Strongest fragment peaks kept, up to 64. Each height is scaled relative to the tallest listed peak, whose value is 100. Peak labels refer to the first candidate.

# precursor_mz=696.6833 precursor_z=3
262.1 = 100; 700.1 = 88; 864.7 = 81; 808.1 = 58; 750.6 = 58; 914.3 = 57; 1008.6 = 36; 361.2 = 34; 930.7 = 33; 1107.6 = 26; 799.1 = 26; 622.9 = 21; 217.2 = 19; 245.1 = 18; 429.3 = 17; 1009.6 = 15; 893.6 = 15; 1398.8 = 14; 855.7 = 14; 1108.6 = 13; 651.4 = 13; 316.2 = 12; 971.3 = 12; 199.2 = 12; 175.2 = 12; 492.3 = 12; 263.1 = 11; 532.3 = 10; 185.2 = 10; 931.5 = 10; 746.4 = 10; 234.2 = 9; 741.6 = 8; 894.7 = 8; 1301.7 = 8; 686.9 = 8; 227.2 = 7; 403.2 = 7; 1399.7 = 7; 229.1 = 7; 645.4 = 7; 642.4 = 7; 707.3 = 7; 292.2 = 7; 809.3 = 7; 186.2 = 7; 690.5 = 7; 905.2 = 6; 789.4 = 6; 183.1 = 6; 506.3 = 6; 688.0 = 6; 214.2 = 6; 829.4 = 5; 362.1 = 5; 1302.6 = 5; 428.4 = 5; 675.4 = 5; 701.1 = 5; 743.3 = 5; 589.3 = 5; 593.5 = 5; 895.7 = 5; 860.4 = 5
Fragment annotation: none
Assignment: no peptide assigned
Observed mass: 2087.028 Da

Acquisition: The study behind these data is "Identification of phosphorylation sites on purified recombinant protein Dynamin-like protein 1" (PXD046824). Sample organism: Homo sapiens. SDS-PAGE gel bands reduced (TCEP), alkylated (iodoacetamide), in-gel trypsin digested; nanoAcquity UPLC on CSH C18, 60 min gradient; Orbitrap Fusion top-speed DDA, Orbitrap MS1 at 240,000, HCD with ion trap MS/MS. What were the spectra measured on? Orbitrap Fusion. Fragments were measured at unit resolution, so match them within 0.5 m/z.